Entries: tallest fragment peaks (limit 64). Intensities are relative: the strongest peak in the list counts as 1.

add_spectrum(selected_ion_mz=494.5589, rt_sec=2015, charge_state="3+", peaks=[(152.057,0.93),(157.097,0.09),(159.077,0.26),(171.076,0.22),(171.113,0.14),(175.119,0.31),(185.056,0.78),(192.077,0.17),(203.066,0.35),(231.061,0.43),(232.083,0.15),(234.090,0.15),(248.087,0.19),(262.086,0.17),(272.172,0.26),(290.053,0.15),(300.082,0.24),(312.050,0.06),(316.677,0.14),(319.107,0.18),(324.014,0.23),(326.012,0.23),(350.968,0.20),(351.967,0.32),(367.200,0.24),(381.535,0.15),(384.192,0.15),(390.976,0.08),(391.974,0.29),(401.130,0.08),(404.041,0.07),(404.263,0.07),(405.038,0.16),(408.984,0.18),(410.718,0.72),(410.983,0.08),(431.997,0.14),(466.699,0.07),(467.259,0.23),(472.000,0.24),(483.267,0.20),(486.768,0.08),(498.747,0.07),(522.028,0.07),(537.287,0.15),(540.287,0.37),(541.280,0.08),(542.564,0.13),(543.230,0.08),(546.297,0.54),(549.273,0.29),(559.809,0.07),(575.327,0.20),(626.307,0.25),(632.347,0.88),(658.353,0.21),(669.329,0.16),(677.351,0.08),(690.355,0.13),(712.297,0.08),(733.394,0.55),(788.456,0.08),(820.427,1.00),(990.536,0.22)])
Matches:
* DDC[+57.0215]TGLSTGGNKTR (prob. 99%)
PTMs: carbamidomethylation on C3
Error: -1.9 ppm
Bond coverage: 10 of 13
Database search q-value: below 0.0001
Taxon: Ruegeria pomeroyi
Order taken from the database: G10-N11, K12-T13
Peak identities: 175.119 (y1), 404.263 (y3), 575.327 (y5), 632.347 (y6), 316.677 (y6^2), 733.394 (y7), 367.200 (y7^2), 820.427 (y8), 410.718 (y8^2), 467.259 (y9^2), 990.536 (y10), 546.297 (y11^2), 626.307 (y12^2), 231.061 (b2), 486.768 (y10-18^2), 537.287 (y11-18^2), 203.066 (a2), 159.077 (internal TG), 171.113 (internal GL), 234.090 (internal C[+57.0215]T-28), 262.086 (internal C[+57.0215]T), 319.107 (internal C[+57.0215]TG)

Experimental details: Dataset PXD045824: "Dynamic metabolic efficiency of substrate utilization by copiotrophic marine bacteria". Organisms in this study: Alteromonas macleodii and Ruegeria pomeroyi DSS-3. Conditions of this sample: strain: DSS-3; material: cells; medium: glucose + acetate. Protein cleavage by trypsin. The mass spectrometer was Orbitrap Fusion.